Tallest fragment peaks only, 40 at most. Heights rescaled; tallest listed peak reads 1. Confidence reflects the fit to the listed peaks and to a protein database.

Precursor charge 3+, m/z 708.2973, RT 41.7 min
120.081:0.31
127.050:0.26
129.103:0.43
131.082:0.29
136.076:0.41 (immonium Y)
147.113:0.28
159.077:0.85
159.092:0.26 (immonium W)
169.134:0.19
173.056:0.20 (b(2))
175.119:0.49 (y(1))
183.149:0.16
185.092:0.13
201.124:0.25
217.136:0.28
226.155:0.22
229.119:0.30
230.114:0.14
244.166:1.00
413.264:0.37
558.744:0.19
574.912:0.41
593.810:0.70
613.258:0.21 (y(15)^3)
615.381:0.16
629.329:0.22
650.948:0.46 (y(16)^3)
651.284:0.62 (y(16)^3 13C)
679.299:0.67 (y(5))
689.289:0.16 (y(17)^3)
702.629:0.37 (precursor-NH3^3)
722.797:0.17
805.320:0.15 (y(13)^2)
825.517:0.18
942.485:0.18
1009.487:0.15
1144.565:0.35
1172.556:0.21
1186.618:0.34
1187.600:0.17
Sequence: GDLDLTYTNLNADGTC(cam)WR, carrying a calcium ion in place of two protons (+37.947 Da) at an undetermined site [40%] or another sequence or form [60%]
Neutral mass: 2121.870 Da

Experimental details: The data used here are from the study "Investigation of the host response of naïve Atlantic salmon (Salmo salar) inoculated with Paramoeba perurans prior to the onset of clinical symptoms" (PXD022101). Taxonomy: Salmo salar. Recorded for this sample: material: blood serum. The digest was prepared with trypsin. Spectra were recorded on Q Exactive using HCD fragmentation.